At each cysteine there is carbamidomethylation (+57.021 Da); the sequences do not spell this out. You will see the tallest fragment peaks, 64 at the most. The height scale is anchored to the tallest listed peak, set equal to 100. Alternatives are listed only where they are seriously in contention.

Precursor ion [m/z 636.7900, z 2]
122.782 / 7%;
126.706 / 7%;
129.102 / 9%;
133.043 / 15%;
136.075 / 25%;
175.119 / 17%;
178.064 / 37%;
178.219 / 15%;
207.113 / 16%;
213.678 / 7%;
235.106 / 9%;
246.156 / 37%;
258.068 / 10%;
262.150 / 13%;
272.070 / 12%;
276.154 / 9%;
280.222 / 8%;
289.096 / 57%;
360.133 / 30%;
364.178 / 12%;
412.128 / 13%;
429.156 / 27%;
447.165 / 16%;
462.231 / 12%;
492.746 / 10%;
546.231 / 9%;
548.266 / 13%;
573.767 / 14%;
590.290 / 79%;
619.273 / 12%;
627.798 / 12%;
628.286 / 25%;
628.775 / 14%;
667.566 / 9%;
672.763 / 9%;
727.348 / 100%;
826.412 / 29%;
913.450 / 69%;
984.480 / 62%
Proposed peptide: CQASVHGASEAR
Certainty: firm, 99%
Elemental formula: C49H81N19O19S | Precursor mass error: -1.8 ppm | Cleavages seen: 8 of 11 | Source protein: Protein O-linked-mannose beta-1,4-N-acetylglucosaminyltransferase 2 (POMGNT2, Q8NAT1)
Annotation:
| m/z | ion |
|---|---|
| 133.04 | a1 |
| 175.12 | y1 |
| 246.16 | y2 |
| 272.07 | b2-17 |
| 289.10 | b2 |
| 360.13 | b3 |
| 364.18 | y7^2+ |
| 429.16 | b4-18 |
| 447.17 | b4 |
| 462.23 | y4 |
| 492.75 | y10^2+ |
| 546.23 | b5 |
| 548.27 | y11-17^2+ |
| 590.29 | y6 |
| 727.35 | y7 |
| 826.41 | y8 |
| 913.45 | y9 |
| 984.48 | y10 |

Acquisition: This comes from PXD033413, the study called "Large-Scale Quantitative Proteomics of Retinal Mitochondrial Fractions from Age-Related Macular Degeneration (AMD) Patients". Species: Homo sapiens. Conditions of this sample: material: retinal pigment epithelium, organelle-enriched fraction; clinical group: early AMD (Minnesota Grading System stage 2). The proteins were cleaved with trypsin. Analysis was carried out on Orbitrap Fusion Lumos.